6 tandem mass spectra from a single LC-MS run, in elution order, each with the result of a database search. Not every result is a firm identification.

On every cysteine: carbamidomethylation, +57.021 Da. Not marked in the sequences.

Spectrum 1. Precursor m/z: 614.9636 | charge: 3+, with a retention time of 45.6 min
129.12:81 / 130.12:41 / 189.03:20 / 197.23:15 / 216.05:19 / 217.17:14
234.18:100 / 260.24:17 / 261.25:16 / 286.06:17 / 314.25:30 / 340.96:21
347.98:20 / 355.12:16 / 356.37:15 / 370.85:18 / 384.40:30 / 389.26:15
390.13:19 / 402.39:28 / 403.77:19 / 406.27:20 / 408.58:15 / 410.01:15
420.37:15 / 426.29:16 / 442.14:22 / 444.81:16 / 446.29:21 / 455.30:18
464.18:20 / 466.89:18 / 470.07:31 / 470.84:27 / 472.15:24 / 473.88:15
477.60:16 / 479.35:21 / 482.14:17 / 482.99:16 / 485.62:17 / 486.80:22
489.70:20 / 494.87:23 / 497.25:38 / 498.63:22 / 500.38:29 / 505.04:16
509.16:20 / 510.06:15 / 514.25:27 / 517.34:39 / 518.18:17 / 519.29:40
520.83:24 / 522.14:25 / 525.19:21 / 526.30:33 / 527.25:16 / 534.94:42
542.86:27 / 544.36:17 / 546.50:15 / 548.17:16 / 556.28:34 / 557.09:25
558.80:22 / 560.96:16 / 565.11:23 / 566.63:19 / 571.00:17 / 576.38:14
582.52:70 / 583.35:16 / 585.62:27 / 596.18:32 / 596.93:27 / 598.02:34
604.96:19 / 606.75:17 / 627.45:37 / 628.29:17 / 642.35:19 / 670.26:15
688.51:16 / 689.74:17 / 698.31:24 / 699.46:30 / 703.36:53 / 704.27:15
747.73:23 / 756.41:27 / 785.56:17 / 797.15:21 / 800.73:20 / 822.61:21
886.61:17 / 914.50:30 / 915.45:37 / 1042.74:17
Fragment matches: [(234.18, "y2"), (406.27, "y4"), (519.29, "y5"), (455.30, "b4"), (526.30, "b5"), (627.45, "b6"), (314.25, "b6++"), (914.50, "b9"), (703.36, "y7-H3PO4"), (556.28, "b11-H3PO4++"), (756.41, "b15-H3PO4++"), (129.12, "a1 or y1-H2O"), (384.40, "b3 or b8-H2O++"), (582.52, "precursor-H3PO4+++"), (628.29, "b6 M+1"), (704.27, "y7-H3PO4 M+1")]
Best candidate: RQVAATASEKS(ph)DIGDSK, probable
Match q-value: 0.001 | Protein: Ino eighty subunit 2 (IES2, P40154) | Protein positions: 97-113 | Neutral mass: 1841.869 Da

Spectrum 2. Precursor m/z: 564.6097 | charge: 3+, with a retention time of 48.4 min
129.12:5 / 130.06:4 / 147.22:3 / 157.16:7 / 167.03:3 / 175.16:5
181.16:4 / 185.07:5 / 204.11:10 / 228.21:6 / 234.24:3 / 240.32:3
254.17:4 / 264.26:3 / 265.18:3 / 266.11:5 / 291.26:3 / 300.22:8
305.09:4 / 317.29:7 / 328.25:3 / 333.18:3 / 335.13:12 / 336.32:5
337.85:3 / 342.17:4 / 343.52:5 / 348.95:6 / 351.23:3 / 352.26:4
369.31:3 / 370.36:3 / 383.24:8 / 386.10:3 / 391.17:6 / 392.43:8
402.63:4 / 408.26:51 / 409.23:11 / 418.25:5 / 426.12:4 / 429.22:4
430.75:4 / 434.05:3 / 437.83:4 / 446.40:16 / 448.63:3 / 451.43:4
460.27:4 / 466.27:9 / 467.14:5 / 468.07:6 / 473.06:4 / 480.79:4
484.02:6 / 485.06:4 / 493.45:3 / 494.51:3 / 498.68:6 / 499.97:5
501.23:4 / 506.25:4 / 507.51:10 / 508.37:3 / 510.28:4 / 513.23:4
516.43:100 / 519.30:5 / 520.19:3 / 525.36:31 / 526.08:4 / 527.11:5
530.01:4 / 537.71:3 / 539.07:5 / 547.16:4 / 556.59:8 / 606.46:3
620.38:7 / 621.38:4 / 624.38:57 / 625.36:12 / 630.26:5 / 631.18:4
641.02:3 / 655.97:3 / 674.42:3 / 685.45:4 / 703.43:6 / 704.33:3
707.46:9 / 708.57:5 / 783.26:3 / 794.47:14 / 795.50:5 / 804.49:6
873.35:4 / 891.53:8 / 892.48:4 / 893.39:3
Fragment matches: [(147.22, "y1"), (204.11, "y2"), (317.29, "y3"), (418.25, "y4"), (620.38, "y6"), (707.46, "y7"), (794.47, "y8"), (891.53, "y9"), (446.40, "y9++"), (266.11, "b2"), (335.13, "b3-H2O"), (703.43, "b7-H3PO4"), (300.22, "y3-NH3 or b8+++"), (704.33, "b7-H3PO4 M+1"), (708.57, "y7 M+1"), (795.50, "y8 M+1"), (892.48, "y9 M+1")]
Best candidate: KHSPPSS(ph)PSSTTTLGK, uncertain / KHS(ph)PPSSPSSTTTLGK, uncertain
The fragments leave the site open.
Protein: Enhancer of mRNA-decapping protein 1 (EDC1, P53080) | Protein positions: 80-95 | Neutral mass: 1690.807 Da

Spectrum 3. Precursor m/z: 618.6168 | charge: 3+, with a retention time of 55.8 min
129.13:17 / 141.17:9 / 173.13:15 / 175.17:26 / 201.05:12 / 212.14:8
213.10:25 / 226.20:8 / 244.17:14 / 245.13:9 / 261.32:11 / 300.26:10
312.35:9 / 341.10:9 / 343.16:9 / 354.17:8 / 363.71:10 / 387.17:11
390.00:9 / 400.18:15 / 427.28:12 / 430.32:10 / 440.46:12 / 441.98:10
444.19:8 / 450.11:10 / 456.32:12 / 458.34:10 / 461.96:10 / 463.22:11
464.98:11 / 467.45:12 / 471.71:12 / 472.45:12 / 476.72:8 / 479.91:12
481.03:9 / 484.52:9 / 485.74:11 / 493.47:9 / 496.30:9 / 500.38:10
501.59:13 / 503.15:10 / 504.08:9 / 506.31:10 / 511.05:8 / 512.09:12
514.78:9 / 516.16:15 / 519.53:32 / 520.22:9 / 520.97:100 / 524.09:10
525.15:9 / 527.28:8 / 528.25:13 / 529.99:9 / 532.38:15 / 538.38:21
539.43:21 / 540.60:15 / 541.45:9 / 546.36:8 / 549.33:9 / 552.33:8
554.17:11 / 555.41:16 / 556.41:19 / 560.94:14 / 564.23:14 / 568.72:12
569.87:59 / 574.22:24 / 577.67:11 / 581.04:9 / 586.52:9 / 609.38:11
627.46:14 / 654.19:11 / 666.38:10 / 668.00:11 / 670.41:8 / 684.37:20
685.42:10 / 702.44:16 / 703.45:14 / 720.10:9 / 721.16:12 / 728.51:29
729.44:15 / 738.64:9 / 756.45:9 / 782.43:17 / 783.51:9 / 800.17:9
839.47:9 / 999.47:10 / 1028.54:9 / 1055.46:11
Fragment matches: [(175.17, "y1"), (400.18, "y3"), (654.19, "y5"), (782.43, "y7"), (427.28, "y8++"), (1055.46, "y10"), (569.87, "y16+++"), (574.22, "b5"), (702.44, "b6"), (627.46, "y6-H3PO4"), (519.53, "y10-H2O++"), (684.37, "y7-H3PO4 or b6-H2O"), (783.51, "y7 M+1")]
Best candidate: FPNSQQPDSAGASS(ph)PKR, probable
Protein: SRP-independent targeting protein 1 (SND1, Q04007) | Protein positions: 556-572 | Neutral mass: 1852.829 Da

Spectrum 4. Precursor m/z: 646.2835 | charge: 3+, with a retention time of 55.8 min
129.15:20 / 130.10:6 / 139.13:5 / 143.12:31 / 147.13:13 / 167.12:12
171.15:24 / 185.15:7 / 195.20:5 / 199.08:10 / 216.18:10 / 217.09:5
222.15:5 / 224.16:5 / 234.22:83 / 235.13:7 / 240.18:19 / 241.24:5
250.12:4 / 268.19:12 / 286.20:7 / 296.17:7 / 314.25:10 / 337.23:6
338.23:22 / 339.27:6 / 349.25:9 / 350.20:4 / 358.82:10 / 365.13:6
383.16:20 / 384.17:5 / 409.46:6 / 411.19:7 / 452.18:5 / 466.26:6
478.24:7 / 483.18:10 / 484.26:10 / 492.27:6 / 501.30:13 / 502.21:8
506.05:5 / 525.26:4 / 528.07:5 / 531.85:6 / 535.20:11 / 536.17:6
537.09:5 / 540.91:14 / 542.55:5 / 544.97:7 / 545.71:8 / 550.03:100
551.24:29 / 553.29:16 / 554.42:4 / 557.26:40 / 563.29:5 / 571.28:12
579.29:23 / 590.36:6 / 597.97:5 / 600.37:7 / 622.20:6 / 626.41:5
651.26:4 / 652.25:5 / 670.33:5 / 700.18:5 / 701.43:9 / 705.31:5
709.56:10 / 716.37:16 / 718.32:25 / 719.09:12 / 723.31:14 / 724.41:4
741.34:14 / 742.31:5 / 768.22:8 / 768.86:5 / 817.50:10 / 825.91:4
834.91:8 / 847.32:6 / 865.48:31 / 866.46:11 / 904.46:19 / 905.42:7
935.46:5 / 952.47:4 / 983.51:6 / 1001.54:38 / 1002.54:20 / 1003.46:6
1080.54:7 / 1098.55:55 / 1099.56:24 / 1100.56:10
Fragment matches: [(147.13, "y1"), (234.22, "y2"), (349.25, "y3"), (478.24, "y4"), (579.29, "y5"), (716.37, "y6"), (358.82, "y6++"), (817.50, "y7"), (904.46, "y8"), (1001.54, "y9"), (501.30, "y9++"), (1098.55, "y10"), (550.03, "y10++"), (600.37, "y11++"), (701.43, "y13++"), (171.15, "b2"), (338.23, "b3"), (651.26, "b6"), (129.15, "y1-H2O"), (216.18, "y2-H2O"), (983.51, "y9-H2O"), (540.91, "y10-H2O++"), (834.91, "y16-H3PO4++"), (557.26, "y16-H3PO4+++"), (240.18, "b3-H3PO4"), (337.23, "b4-H3PO4"), (553.29, "b6-H3PO4"), (741.34, "b8-H3PO4"), (935.46, "b10-H3PO4"), (143.12, "a2"), (554.42, "b6-H3PO4 M+1"), (742.31, "b8-H3PO4 M+1"), (905.42, "y8 M+1"), (1002.54, "y9 M+1"), (1099.56, "y10 M+1")]
Best candidate: AVS(ph)PTDSTPPSTHTEDSK, secure
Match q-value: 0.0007 | Neutral mass: 1935.829 Da

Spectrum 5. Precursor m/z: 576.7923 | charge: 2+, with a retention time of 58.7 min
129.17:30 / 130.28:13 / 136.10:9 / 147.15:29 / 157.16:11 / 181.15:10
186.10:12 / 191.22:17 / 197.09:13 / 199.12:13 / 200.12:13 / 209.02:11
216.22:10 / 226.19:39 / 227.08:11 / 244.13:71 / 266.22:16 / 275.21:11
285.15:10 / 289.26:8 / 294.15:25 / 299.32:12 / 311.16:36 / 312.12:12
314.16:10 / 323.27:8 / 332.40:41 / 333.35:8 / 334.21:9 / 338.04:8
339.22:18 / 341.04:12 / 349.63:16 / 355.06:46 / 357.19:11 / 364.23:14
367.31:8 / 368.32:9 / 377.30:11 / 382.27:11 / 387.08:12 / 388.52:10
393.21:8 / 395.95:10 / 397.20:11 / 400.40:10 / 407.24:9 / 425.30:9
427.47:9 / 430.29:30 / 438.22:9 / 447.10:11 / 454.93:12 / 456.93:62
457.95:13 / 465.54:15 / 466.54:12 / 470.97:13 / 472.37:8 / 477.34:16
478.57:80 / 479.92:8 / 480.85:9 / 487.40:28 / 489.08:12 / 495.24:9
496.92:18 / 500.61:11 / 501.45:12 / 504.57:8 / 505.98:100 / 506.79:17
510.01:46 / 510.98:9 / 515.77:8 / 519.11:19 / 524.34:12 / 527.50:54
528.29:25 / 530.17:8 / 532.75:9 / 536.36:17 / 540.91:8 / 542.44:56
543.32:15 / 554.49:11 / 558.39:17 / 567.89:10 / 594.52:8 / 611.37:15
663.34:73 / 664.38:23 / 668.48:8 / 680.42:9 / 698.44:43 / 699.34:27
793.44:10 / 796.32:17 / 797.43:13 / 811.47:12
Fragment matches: [(147.15, "y1"), (275.21, "y2"), (332.40, "y3"), (542.44, "y5"), (796.32, "y7"), (244.13, "b2"), (357.19, "b3"), (129.17, "y1-H2O"), (698.44, "y7-H3PO4"), (811.47, "y8-H3PO4"), (226.19, "b2-H2O"), (339.22, "b3-H2O"), (216.22, "a2"), (611.37, "y6-H3PO4 or b5"), (527.50, "precursor-H3PO4++"), (567.89, "precursor-H2O++"), (543.32, "y5 M+1")]
Best candidate: ENISS(ph)PLGKK, probable / ENIS(ph)SPLGKK, outside chance
The fragments leave the site open.
Protein: Serine/threonine-protein phosphatase 4 regulatory subunit 2 (PSY4, P38193) | Protein positions: 430-439 | Neutral mass: 1151.570 Da

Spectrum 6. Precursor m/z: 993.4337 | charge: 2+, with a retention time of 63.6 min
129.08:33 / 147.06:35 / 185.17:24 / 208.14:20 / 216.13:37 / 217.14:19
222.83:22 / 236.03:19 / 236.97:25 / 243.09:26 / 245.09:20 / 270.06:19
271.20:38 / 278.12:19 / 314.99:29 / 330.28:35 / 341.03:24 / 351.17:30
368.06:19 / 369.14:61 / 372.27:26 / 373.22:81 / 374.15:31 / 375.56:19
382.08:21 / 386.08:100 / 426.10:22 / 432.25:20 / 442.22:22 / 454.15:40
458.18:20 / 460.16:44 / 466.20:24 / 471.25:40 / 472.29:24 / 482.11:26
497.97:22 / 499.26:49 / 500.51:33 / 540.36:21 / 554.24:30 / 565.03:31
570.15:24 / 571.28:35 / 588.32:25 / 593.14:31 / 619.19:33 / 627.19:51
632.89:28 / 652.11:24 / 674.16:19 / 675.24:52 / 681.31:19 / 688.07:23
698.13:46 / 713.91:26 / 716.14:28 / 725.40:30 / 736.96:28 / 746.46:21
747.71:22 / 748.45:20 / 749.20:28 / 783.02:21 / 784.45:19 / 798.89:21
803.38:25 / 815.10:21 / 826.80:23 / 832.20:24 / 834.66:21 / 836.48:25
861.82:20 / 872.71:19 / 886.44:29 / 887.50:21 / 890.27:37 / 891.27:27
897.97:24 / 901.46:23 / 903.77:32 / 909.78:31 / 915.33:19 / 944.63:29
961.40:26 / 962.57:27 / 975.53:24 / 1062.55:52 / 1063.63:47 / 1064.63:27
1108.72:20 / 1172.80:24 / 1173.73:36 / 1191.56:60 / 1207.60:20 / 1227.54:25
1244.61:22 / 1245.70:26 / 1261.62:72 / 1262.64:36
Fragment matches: [(147.06, "y1"), (373.22, "y3"), (460.16, "y4"), (588.32, "y5"), (675.24, "y6"), (803.38, "y7"), (890.27, "y8"), (961.40, "y9"), (1062.55, "y10"), (1261.62, "y12"), (909.78, "y17++"), (369.14, "b3"), (725.40, "b6"), (129.08, "y1-H2O"), (442.22, "y4-H2O"), (271.20, "b3-H3PO4"), (351.17, "b3-H2O"), (386.08, "b4-H3PO4"), (466.20, "b4-H2O"), (499.26, "b5-H3PO4"), (627.19, "b6-H3PO4"), (698.13, "b7-H3PO4"), (341.03, "a3"), (944.63, "precursor-H3PO4++"), (891.27, "y8 M+1"), (1262.64, "y12 M+1")]
Best candidate: S(ph)NSDLQAQTASQSQSPEK, probable / SNS(ph)DLQAQTASQSQSPEK, outside chance
The fragments leave the site open.
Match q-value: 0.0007 | Protein: Chromatin assembly factor 1 subunit A (RLF2, Q12495) | Protein positions: 501-518 | Neutral mass: 1984.853 Da

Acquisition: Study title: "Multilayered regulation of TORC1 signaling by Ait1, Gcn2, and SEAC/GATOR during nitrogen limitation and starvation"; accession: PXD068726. Material from Saccharomyces cerevisiae was analysed. The study examines how the TORC1 regulators Ait1, Gcn2 and SEAC/GATOR tune TORC1 signalling in budding yeast as cells shift from glutamine to proline medium and then to complete nitrogen starvation. Phosphoproteomics, with total protein measured from the enrichment flow-through, is compared across mutant strains and nitrogen conditions. Proteins reduced/alkylated (TCEP, iodoacetamide), digested with LysC then trypsin, C18 desalted, phosphopeptides enriched with Ti(IV)-IMAC (flow-through kept for total protein); label-free LC-MS/MS on Orbitrap Fusion Lumos. Proteolysis: trypsin. MS/MS acquired on Orbitrap Fusion Lumos. The fragment scans are low resolution (about ±0.5 m/z).